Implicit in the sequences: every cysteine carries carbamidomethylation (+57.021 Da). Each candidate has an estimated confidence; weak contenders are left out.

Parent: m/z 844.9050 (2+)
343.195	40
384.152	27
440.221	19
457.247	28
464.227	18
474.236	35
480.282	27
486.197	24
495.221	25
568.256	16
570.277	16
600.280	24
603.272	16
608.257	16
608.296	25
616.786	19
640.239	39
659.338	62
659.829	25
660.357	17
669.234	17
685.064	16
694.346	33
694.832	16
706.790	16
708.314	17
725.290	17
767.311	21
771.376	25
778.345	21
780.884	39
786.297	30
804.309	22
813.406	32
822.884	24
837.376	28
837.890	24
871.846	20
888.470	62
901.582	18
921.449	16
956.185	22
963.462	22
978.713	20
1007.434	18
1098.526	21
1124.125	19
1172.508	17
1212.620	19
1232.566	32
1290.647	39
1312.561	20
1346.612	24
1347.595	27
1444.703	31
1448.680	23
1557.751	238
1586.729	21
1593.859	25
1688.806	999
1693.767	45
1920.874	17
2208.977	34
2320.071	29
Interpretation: DKVNPGDVCSVAGWGK
Chance of being right: 90%
Other contenders: none
Modified residues: only the fixed ones | Formula: C72H113N21O24S | Theoretical neutral mass: 1687.7988 Da | Error: -2.0 ppm | Share of listed intensity explained: 43% | Bonds covered: 4 of 15 | Source protein: Granzyme N (Gzmn, Q920S1) | Location: 135-150 | Organism: Mus musculus | Neutral mass: 1687.795 Da | Residues whose order the peaks leave open: D1-V3, G6-D7, V8-K16
Interpreted peaks: 963.462 y9 | 568.256 y11^2 | 1232.566 y12 | 616.786 y12^2 | 1346.612 y13 | 343.195 b3 | 457.247 b4 | 440.221 b4-NH3 | 708.314 b7-H2O | 1688.806 precursor

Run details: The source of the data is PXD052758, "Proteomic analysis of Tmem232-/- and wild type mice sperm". The sample under study is from Mus musculus. Experimental condition: material: sperm from caudal epididymis; time: 8 weeks old; multiplexed genotypes: Tmem232 knockout and wild type. The protein sample was treated with trypsin for digestion. Analysis was carried out on timsTOF Pro. These are deconvoluted peaks, so an ion of higher charge, the precursor included, can appear at its 1+ m/z.